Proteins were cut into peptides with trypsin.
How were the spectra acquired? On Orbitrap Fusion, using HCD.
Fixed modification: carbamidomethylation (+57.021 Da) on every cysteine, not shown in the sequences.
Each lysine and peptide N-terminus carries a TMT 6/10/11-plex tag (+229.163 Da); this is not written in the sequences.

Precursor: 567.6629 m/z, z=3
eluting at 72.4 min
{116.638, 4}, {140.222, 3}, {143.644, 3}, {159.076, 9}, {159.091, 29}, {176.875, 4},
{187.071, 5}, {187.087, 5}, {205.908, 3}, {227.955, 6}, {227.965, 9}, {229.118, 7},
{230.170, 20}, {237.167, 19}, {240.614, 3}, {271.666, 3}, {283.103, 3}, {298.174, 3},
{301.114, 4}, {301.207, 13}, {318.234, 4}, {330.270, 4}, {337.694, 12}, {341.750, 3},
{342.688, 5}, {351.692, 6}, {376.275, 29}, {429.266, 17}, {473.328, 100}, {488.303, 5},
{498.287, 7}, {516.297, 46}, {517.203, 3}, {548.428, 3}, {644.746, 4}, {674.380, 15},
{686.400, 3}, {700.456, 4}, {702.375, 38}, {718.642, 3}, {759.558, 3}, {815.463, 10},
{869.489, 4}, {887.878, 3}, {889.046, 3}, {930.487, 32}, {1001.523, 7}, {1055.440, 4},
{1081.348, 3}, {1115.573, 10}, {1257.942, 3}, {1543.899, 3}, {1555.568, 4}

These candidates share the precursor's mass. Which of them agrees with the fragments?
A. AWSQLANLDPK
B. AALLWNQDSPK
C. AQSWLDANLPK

C - AQSWLDANLPK.

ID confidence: 0.99
Fragment matches: 473.328 (y2), 516.297 (b3), 702.375 (b4), 930.487 (b6), 376.275 (y1), 159.091 (Imm-W), 230.170 (cleaved tag), 237.167 (y2++), 429.266 (b2), 674.380 (a4), 301.207 (b1), 815.463 (b5), 1115.573 (b8), 159.076 (int(DA-CO)), 1001.523 (b7), 229.118 (int(LD)), 498.287 (b3-H2O), 488.303 (a3), 187.071 (int(DA)), 700.456 (y4), 869.489 (y6-NH3), 301.114 (int(DAN))